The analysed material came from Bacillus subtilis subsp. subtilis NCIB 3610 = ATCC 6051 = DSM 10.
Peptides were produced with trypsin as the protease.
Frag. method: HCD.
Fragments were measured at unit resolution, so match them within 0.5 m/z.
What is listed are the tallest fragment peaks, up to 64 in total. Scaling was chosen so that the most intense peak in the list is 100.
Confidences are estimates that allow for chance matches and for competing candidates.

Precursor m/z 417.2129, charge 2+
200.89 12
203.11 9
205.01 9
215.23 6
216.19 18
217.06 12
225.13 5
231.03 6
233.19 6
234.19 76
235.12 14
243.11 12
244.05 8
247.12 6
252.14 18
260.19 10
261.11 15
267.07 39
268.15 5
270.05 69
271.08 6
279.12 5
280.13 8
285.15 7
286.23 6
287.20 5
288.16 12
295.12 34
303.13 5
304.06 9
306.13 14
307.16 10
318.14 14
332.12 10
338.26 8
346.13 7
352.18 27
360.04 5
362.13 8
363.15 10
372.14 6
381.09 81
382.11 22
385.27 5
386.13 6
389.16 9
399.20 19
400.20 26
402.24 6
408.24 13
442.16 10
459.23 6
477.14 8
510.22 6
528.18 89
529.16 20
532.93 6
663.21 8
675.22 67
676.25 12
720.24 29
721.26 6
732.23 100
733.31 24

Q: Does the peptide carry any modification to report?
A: The answer is no.

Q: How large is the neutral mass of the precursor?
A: In daltons, 832.411, from (m/z − 1.00728) × 2.

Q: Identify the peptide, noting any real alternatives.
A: TGFFFSK
Confidence: 99%

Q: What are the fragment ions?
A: y2 +SK at 234.19, y3 +F at 381.09, y4 +F at 528.18, y5 +F at 675.22, y6 +G at 732.23, b3 +TGF at 306.13, y3-18 at 363.15, y4-18 at 510.22, parent-18^2+ at 408.24, y3 isotope at 382.11, y4 isotope at 529.16, y5 isotope at 676.25, y6 isotope at 733.31

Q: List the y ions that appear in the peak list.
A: y2, y3, y4, y5 and y6.